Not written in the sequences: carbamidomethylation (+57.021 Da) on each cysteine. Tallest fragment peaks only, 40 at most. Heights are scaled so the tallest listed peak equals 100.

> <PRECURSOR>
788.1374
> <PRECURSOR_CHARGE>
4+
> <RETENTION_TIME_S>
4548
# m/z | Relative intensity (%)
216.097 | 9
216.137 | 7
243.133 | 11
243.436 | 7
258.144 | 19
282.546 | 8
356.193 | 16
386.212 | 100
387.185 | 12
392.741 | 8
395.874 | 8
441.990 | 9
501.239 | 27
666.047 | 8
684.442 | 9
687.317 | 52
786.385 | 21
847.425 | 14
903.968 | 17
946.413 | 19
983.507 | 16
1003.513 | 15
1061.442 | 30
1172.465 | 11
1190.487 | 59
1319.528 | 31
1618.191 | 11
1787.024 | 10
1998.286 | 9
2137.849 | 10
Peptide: NLQAQNESMQAQISSQATHVSHIEEIQK - 60%
Precursor neutral mass: 3148.520 Da
Ion assignments: y8+ at 983.507 | y15++ at 847.425 | y16++ at 903.968 | y18++ at 1003.513 | b3+ at 356.193 | y2-NH3+ at 258.144
Probably co-isolated: SGLEEDCVWDPNR (2+, m/z 788.84): y3+ at 386.212 | b4+ at 387.185 | y4+ at 501.239 | y5+ at 687.317 | y6+ at 786.385 | y7+ at 946.413 | y8+ at 1061.442 | y9+ at 1190.487 | y10+ at 1319.528

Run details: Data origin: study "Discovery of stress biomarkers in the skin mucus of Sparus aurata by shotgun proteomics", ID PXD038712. The sample comes from Sparus aurata. Experimental condition: material: skin mucus; treatment: hypoxia. Protein digestion was performed with trypsin. MS instrument: Q Exactive.